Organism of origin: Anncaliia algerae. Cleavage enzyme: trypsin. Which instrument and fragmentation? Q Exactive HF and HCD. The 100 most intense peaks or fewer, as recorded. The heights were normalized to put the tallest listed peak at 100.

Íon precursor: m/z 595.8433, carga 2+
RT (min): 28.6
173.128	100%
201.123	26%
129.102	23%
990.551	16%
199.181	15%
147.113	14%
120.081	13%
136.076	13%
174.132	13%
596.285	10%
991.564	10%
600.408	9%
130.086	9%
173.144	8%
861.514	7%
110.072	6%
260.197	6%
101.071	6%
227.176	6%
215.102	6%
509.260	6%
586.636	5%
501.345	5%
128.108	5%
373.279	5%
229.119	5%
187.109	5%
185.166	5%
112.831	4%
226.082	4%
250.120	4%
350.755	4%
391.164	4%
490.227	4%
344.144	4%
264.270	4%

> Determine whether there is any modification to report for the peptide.
No modifications to list.

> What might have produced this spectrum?
TVENFVQIIK
Estimated probability: 99%

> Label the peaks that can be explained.
a2 (173.13) | b2 (201.12) | y1-H2O (129.10) | y8 (990.55) | internal II-CO (199.18) | y1 (147.11) | immonium F (120.08) | a2 isotope (174.13) | y5 (600.41) | y1-NH3 (130.09) | y7 (861.51) | y2 (260.20) | immonium Q (101.07) | internal II (227.18) | y4 (501.35) | y3 (373.28) | internal VE (229.12) | internal ENF (391.16) | internal VENF (490.23)

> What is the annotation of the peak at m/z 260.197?
You are looking at y2 at m/z 260.197, which corresponds to the last 2 residues (IK), charge 1+.